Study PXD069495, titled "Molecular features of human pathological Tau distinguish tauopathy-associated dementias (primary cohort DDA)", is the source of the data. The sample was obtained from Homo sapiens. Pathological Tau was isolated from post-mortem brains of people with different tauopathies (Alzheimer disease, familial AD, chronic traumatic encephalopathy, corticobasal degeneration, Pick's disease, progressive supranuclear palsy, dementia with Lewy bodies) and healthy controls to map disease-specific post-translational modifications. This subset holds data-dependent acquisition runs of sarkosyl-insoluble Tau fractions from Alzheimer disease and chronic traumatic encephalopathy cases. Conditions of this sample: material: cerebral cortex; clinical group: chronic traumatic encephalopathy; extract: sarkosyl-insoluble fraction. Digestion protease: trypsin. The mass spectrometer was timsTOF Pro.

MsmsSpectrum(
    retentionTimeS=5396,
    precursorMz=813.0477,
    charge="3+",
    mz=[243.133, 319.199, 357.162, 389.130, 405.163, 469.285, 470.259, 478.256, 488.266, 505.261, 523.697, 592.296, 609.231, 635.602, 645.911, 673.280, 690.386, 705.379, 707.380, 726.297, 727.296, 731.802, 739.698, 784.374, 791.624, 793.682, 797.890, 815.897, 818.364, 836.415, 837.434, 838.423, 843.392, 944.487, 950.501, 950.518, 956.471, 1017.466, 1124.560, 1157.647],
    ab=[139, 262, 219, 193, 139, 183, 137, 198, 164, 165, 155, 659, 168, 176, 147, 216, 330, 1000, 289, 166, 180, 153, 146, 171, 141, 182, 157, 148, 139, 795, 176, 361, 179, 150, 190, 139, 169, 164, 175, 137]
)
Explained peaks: y3 at 319.199 | y5 at 505.261 | y6 at 592.296 | y7 at 705.379 | y8 at 836.415 | y15++ at 797.890 | b4 at 389.130 | b7 at 673.280 | b9 at 843.392 | b10 at 956.471 | b8-H2O at 726.297 | b8-NH3 at 727.296
Candidates:
  EGSDVANAVLDGADC(+71.04)IMLSGETAK | 0.90
Formula: C99H165N27O40S2 | Matched intensity: 45% | Bonds covered: 9 of 23 | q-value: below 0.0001 | Species: Homo sapiens | Observed mass: 2436.121 Da | Order taken from the database: E1-D4, V5-N7, A8-V9, D11-I16, G20-E21, T22-K24